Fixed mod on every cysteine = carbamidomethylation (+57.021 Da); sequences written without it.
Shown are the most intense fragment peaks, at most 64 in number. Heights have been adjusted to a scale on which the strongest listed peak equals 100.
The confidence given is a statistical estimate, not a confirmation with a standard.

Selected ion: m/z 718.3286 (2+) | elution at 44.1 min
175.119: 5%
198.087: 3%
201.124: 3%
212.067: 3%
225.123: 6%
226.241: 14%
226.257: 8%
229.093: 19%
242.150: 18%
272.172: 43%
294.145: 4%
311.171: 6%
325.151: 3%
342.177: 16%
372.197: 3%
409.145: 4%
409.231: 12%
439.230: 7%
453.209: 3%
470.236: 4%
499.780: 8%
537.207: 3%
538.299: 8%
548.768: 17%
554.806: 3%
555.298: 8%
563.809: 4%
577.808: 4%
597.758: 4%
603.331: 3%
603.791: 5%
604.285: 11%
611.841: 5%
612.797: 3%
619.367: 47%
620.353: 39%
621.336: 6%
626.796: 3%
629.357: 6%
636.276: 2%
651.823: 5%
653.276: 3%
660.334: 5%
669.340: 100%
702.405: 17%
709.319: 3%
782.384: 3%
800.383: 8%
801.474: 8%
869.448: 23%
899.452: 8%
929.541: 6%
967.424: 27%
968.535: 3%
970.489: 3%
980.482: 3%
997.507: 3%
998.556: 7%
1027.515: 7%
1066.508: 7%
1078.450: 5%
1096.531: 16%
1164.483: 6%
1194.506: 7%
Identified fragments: [(175.119, "y1 +R"), (272.172, "y2 +P"), (409.231, "y3 +H"), (619.367, "y5 +PL"), (800.383, "y6 +T(ph)"), (899.452, "y7 +V"), (970.489, "y8 +A"), (1027.515, "y9 +G"), (1194.506, "y10 +S(ph)"), (597.758, "y10 2+"), (242.150, "b2 +IQ"), (409.145, "b3 +S(ph)"), (537.207, "b5 +GA"), (636.276, "b6 +V"), (1164.483, "b10"), (702.405, "y6-H3PO4"), (801.474, "y7-H3PO4"), (1096.531, "y10-H3PO4"), (548.768, "y10-H3PO4 2+"), (612.797, "y11-H3PO4 2+"), (653.276, "y11-NH3 2+"), (225.123, "b2-NH3"), (311.171, "b3-H3PO4"), (439.230, "b5-H3PO4"), (538.299, "b6-H3PO4"), (1066.508, "b10-H3PO4"), (669.340, "parent-H3PO4 2+"), (709.319, "parent-H2O 2+")]
Proposed peptide: IQS(ph)GAVT(ph)PLHPR
Confidence in the match: 99%
PTMs: phosphorylation on S3 and phosphorylation on T7
Precursor error: +0.3 ppm
Share of listed intensity explained: 58%
Bond coverage: 9 of 11
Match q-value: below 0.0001
Residues the ladder does not order: I1-Q2, P8-L9

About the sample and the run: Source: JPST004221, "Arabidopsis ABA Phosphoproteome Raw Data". Origin (species): Arabidopsis thaliana. The study tracks how the Arabidopsis phosphoproteome responds to abscisic acid over time in shoots and roots. Two-week-old wild-type Col-0 seedlings were treated with 50 µM ABA for 0, 15, 30 and 90 min, with three independent biological replicates per condition. Conditions of this sample: strain: Col-0; genotype: wild type; material: root; treatment: abscisic acid (ABA); dose: 50 µM; time: 0 min; extract: phosphopeptide enrichment (HAMMOC). Digest: trypsin. Fragment spectra were generated by HCD and measured on Q Exactive.